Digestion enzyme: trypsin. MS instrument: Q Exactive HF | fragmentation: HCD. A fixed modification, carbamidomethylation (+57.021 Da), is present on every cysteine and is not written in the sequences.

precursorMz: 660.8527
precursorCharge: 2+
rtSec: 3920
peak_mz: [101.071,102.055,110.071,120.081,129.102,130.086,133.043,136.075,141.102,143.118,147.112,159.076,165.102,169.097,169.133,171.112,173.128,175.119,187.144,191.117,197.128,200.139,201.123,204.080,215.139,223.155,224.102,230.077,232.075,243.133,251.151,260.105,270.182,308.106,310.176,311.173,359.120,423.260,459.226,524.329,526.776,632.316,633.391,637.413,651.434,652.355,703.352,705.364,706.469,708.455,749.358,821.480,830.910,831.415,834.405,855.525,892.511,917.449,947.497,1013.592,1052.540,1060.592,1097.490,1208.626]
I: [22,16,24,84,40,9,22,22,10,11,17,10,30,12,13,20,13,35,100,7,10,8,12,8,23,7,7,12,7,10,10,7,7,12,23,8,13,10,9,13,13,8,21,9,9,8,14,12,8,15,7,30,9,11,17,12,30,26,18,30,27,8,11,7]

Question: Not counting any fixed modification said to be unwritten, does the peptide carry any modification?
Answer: Negative.

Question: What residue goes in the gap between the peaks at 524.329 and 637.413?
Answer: Measured gap 113.084 versus residue mass 113.084: a match to leucine or isoleucine (L/I).

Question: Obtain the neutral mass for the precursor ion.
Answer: Neutral mass: 1319.691 Da; formula: (m/z − 1.00728) × 2.

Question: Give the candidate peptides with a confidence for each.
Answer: FCGTFAILHVR
Match probability: 0.90
Could also be: none close

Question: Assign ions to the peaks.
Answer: imm(H) at 110.071; imm(F) at 120.081; imm(C(cam)) at 133.043; y1 at 175.119; b2 at 308.106; y4 at 524.329; y5 at 637.413; y6 at 708.455; y7 at 855.525; y9 at 1013.592

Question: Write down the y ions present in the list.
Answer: y1, y4, y5, y6, y7 and y9.